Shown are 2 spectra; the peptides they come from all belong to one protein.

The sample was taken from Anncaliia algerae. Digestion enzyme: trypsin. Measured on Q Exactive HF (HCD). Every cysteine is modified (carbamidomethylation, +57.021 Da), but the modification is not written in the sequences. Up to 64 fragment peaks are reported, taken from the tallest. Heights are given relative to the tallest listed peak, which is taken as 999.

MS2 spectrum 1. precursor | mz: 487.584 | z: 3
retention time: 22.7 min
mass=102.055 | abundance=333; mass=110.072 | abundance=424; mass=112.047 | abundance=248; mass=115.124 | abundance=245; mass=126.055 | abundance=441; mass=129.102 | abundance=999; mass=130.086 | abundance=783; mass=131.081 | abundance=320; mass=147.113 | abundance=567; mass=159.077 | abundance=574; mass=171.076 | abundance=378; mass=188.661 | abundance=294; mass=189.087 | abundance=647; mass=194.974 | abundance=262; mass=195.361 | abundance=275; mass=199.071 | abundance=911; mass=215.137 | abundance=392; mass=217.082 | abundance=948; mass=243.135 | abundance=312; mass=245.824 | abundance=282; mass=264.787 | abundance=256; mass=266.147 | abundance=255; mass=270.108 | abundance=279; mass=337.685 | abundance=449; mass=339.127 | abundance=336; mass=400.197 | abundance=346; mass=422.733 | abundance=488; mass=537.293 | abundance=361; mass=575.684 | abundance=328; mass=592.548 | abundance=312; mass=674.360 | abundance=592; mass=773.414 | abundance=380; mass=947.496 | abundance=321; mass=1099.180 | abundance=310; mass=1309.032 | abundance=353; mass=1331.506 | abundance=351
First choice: ESASELAVHYLNK
Confidence in the match: 99%
Matched peaks: 129.102 -> y1-H2O, 217.082 -> b2, 199.071 -> b2-H2O, 130.086 -> y1-NH3, 189.087 -> a2, 674.360 -> y5, 159.077 -> internal SA, 147.113 -> y1, 422.733 -> y7 2+, 337.685 -> y5 2+, 110.072 -> immonium H, 215.137 -> internal EL-CO, 400.197 -> internal VHY, 102.055 -> a1, 131.081 -> y2 2+, 243.135 -> internal EL, 270.108 -> b3-H2O

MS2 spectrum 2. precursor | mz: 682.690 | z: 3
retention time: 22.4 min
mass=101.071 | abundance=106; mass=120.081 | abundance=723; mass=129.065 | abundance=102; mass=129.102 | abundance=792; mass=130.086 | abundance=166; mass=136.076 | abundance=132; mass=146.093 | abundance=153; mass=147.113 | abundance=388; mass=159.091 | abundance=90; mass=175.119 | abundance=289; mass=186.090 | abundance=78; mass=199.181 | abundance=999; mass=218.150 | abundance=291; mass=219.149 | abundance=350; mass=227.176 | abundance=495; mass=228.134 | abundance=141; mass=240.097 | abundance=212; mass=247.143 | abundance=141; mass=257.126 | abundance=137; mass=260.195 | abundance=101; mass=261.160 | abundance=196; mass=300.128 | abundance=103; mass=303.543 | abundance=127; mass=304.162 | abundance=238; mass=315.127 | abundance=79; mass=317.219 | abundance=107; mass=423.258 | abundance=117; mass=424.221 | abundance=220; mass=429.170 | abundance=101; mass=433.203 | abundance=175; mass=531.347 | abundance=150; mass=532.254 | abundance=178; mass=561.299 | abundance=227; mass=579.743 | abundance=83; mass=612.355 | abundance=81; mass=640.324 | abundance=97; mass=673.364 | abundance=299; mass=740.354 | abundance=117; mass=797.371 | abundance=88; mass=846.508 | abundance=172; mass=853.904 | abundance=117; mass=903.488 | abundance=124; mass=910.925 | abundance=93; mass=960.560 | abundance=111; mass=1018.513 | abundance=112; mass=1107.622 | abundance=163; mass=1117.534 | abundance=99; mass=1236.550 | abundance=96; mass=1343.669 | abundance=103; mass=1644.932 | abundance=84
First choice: IIINNAELM(+15.99)DQTIKEER
Confidence in the match: 99%
Matched peaks: 199.181 -> a2, 227.176 -> b2, 175.119 -> y1, 304.162 -> y2, 561.299 -> y4, 433.203 -> y3, 903.488 -> y7, 853.904 -> y14 2+, 1018.513 -> y8, 101.071 -> immonium Q, 300.128 -> internal NNA, 429.170 -> internal NNAE, 315.127 -> internal NAE

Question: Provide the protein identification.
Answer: T-complex protein 1, delta subunit (H312_00312, A0A059F5L4).

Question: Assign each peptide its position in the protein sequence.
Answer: IIINNAELMDQTIKEER (291-307), ESASELAVHYLNK (334-346).

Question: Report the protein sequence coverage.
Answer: Coverage = 30/548 residues = 5%.